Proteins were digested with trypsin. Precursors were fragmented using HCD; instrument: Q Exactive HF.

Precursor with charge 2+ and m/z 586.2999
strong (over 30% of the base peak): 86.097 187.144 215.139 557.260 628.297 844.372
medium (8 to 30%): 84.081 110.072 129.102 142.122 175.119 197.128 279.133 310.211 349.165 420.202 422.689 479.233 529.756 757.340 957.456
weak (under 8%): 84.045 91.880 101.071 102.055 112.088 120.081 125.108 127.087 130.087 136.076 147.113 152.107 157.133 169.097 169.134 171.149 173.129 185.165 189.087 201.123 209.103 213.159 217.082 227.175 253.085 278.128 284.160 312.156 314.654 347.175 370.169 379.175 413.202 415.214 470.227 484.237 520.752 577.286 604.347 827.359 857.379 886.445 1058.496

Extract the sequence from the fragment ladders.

The precursor, m/z 586.2999 with charge state 2+, has neutral mass 1170.585 Da.

Start at 19.018 (water plus a proton) and follow the y series from the C-terminus:
y1 175.119: +156.101 = R
y2 278.128: +103.009 = C
y3 349.165: +71.037 = A
y4 420.202: +71.037 = A
y5 557.260: +137.058 = H
y6 628.297: +71.037 = A
y7 757.340: +129.043 = E
y8 844.372: +87.032 = S
y9 957.456: +113.084 = L/I
y10 1058.496: +101.040 = T
Step from the last y ion to MH+: 113.10 = L/I

This spectrum was matched to LTLSEAHAACR, which has a computed mass of 1170.582 Da. These steps cannot tell L from I.

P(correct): 0.99
Peak labels:
86.097: immonium L/I
844.372: y8+
187.144: a2+
628.297: y6+
215.139: b2+
557.260: y5+
957.456: y9+
197.128: b2-H2O+
479.233: y9++
757.340: y7+
422.689: y8++
420.202: y4+
529.756: y10++
175.119: y1+
110.072: immonium H
310.211: b3-H2O+
349.165: y3+
279.133: y5++
201.123: internal-LS
314.654: y6++
370.169: y7-H2O++
520.752: y10-H2O++
84.045: immonium E-H2O
217.082: internal-SE
173.129: internal-LS-CO
1058.496: y10+
379.175: y7++
102.055: immonium E
278.128: y2+
577.286: parent-H2O++
209.103: internal-AH
470.227: y9-H2O++
112.088: immonium R-NH3
189.087: internal-SE-CO